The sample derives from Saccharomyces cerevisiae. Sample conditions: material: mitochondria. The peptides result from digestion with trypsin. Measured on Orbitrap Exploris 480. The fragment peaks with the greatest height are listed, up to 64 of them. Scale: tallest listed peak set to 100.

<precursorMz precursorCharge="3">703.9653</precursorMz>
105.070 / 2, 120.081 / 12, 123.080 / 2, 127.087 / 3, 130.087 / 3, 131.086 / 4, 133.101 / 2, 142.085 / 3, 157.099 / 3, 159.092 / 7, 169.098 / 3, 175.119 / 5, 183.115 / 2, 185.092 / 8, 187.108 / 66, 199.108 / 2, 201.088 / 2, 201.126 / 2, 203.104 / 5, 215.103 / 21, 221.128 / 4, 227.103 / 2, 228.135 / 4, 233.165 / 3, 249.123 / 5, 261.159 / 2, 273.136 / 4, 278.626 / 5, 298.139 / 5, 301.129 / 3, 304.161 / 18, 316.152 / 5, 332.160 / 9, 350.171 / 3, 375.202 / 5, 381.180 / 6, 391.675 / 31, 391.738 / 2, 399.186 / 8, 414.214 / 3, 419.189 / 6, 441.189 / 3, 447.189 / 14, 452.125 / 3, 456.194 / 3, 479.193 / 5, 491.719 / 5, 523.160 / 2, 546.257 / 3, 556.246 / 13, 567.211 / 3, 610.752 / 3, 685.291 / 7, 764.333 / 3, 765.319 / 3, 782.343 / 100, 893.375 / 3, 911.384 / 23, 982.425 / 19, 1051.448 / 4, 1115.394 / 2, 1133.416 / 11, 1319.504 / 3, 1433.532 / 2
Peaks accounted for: 175.119: y1; 304.161: y2; 419.189: y3; 556.246: y4; 278.626: y4^2; 685.291: y5; 782.343: y6; 391.675: y6^2; 911.384: y7; 456.194: y7^2; 982.425: y8; 491.719: y8^2; 1133.416: y9; 567.211: y9^2; 1319.504: y10; 1433.532: y11; 215.103: b2; 316.152: b3; 764.333: y6-H2O; 765.319: y6-NH3; 893.375: y7-H2O; 447.189: y7-H2O^2; 1115.394: y9-H2O; 298.139: b3-H2O; 399.186: b4-H2O; 546.257: b5-H2O; 187.108: a2; 185.092: internal-TT-H2O; 199.108: internal-EP-CO; 201.088: internal-AE; 203.104: internal-TT; 221.128: internal-TF-CO; 227.103: internal-EP; 228.135: internal-LN; 233.165: internal-FL-CO; 249.123: internal-TF; 261.159: internal-FL; 273.136: internal-NW-CO; 301.129: internal-NW; 332.160: internal-TTF-H2O; 350.171: internal-TTF; 375.202: internal-FLN; 414.214: internal-LNW; 452.125: internal-NWC[Trioxidation]; 523.160: internal-NWC[Trioxidation]A; 120.081: imm. F; 159.092: imm. W
Peptide: DVTTFLNWC[Trioxidation]AEPEHDER (90%)
Modified residues: trioxidation on C9
Molecular formula: C89H128N24O34S
Calculated monoisotopic mass: 2108.8745 Da
Bonds covered: 13 of 16
Protein: Cytochrome c1, heme protein, mitochondrial (CYT1, P07143)
Position in protein: 250-266
Species: Saccharomyces cerevisiae
Neutral mass: 2108.874 Da